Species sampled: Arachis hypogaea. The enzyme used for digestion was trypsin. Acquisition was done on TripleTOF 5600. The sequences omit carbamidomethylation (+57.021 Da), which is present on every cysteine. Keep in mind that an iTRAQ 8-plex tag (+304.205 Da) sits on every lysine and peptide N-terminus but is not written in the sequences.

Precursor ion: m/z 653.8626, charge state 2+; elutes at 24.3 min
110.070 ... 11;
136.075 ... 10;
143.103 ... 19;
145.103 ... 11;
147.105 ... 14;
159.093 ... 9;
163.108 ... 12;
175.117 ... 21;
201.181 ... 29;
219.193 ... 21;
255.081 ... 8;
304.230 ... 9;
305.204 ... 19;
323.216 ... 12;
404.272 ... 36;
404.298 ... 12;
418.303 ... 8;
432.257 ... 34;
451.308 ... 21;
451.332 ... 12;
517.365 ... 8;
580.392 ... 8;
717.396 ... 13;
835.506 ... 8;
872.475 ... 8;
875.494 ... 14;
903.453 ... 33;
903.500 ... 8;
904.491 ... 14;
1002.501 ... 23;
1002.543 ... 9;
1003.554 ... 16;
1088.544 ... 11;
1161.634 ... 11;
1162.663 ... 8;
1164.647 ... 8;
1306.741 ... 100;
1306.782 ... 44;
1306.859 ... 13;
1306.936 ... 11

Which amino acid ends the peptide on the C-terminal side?
Residue: arginine (R).

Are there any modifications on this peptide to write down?
No reportable modification.

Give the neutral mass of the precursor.
1305.711 Da [(m/z − 1.00728) × 2].

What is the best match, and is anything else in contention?
1. VWGIDSGIR | 0.98

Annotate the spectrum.
y(1) 175.12 | y(4) 432.26 | y(7) 717.40 | y(8) 903.45 | b(5) 875.49 | precursor 1306.74 | Imm-W 159.09